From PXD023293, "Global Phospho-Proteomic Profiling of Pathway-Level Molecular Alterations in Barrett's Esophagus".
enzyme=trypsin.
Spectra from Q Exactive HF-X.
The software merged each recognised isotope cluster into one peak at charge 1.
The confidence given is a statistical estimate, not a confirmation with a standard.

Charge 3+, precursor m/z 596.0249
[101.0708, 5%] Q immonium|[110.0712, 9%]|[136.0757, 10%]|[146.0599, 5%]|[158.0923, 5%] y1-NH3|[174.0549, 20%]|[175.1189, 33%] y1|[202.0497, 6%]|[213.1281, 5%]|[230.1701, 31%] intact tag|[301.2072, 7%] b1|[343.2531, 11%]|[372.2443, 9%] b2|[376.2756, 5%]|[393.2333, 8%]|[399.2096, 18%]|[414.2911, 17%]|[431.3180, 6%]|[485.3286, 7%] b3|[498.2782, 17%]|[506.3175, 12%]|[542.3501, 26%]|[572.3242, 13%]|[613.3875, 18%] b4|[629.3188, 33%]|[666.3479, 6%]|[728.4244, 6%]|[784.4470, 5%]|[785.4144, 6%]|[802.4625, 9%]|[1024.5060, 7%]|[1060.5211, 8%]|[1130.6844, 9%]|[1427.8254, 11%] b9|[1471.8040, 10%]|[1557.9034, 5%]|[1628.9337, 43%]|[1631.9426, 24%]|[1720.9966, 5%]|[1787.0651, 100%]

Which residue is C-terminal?
R, that is, arginine.

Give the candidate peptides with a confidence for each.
{"[TMT6plex]-AALQQAK[TMT6plex]EELAR": 0.99}

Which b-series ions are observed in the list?
b1, b2, b3, b4 and b9.

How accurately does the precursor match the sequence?
Since the calculated m/z is 596.0244, the error works out to +0.8 ppm.

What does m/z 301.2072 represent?
The ion at m/z 301.2072 is b1, corresponding to the first residue (A), charge 1+.